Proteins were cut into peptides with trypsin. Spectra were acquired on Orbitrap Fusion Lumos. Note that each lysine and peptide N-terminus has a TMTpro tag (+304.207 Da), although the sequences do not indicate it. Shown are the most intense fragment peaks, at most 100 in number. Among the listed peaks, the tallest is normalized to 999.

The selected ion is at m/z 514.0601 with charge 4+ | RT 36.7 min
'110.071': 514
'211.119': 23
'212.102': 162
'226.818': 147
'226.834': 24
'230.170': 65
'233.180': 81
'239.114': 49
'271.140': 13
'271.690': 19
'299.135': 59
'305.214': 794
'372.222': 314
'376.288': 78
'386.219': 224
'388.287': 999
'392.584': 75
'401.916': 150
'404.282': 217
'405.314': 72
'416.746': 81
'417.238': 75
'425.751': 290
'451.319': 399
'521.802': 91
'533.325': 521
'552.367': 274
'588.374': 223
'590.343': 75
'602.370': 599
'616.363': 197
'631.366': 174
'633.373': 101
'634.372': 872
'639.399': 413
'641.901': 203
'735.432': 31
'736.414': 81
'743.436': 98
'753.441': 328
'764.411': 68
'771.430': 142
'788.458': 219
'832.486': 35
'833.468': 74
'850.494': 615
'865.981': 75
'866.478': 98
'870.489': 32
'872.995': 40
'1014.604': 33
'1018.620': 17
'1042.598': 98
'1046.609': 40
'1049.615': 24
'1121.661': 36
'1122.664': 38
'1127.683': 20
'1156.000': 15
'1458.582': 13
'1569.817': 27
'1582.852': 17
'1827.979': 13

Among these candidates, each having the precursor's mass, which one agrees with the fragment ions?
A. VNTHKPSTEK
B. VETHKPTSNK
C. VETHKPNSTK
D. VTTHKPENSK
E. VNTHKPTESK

The peptide is VETHKPNSTK (C). Matched b and y ions by option: 2 for A, 12 for B, 14 for C, 6 for D and 2 for E.

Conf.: 99%
Explained peaks: Imm-H 110.07 | int(TH-CO) 211.12 | int(PN) 212.10 | int(TH) 239.11 | int(PNS) 299.14 | whole tag 305.21 | a1 376.29 | b4 2+ 386.22 | b5 3+ 401.92 | b1 404.28 | y5-H2O 2+ 416.75 | y5-NH3 2+ 417.24 | y5 2+ 425.75 | y1 451.32 | b2 533.33 | y2 552.37 | b5 2+ 602.37 | b3-H2O 616.36 | b3 634.37 | y3 639.40 | y6 2+ 641.90 | y4-H2O 735.43 | y4-NH3 736.41 | a4 743.44 | y4 753.44 | b4 771.43 | y5-H2O 832.49 | y5-NH3 833.47 | y5 850.49